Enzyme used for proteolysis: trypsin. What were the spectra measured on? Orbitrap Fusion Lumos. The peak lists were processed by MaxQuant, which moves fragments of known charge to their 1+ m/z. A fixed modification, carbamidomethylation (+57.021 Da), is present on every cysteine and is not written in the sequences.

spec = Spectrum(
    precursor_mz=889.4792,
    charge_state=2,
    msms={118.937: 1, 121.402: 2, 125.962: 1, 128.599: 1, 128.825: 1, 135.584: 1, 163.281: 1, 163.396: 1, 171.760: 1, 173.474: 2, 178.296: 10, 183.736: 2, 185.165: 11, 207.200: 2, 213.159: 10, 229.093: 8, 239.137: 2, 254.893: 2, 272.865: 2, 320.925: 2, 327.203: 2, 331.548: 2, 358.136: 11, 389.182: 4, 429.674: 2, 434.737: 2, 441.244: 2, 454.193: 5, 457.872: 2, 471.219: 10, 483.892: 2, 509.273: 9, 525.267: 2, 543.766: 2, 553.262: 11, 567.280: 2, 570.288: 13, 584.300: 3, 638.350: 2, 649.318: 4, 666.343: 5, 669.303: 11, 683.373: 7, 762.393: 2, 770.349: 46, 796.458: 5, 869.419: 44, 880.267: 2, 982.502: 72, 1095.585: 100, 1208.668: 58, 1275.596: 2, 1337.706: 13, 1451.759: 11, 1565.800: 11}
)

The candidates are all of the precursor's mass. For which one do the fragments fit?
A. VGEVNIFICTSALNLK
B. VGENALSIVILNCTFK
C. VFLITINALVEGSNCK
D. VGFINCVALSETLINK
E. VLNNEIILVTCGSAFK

The answer is E. The matched b and y ions number 0 for A, 3 for B, 0 for C, 0 for D and 16 for E.

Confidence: 0.99
Peak assignments:
  1095.585 y10
  982.502 y9
  1208.668 y11
  770.349 y7
  869.419 y8
  570.288 b5
  1337.706 y12
  1565.800 y14
  358.136 internal NNE
  669.303 y6
  1451.759 y13
  553.262 b5-17
  185.165 a2
  213.159 b2
  471.219 internal LNNE
  509.273 y5
  229.093 internal NN
  683.373 b6
  796.458 b7
  666.343 b6-17
  441.244 b4
  327.203 b3